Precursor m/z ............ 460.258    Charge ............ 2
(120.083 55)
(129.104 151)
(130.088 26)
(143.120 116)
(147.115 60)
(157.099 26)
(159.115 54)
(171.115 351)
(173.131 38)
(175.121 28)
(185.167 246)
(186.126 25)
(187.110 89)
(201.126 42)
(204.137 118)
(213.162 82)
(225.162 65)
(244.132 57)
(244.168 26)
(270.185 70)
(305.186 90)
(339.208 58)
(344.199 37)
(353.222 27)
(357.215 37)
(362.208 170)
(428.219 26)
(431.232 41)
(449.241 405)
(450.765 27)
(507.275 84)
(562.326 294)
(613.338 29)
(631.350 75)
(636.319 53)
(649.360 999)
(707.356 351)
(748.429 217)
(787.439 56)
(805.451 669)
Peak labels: 175.12 (y1 +R); 507.28 (y4 +FNA); 636.32 (y5 +E); 707.36 (y6 +A); 213.16 (b2 +LV); 185.17 (a2); 120.08 (F immonium)
Best match: LVAEFNAR, probability 0.99
Modified residues: none
Neutral mass: 918.501 Da
Order not shown by the fragments: L1-V2, F5-A7
Likely co-fragmented peptide: LGVSLSGTGK [z=2] - 147.12 (y1); 171.12 (b2); 204.14 (y2); 270.19 (b3); 305.19 (y3); 362.21 (y4); 449.24 (y5); 562.33 (y6); 649.36 (y7); 748.43 (y8); 805.45 (y9)

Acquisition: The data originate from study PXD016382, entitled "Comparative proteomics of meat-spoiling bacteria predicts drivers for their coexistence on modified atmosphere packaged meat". Sample details: material: bacterial cells; medium: meat simulation medium; time: exponential growth phase. Digestion enzyme: trypsin. Tandem mass spectra were obtained on Q Exactive HF-X by means of HCD fragmentation.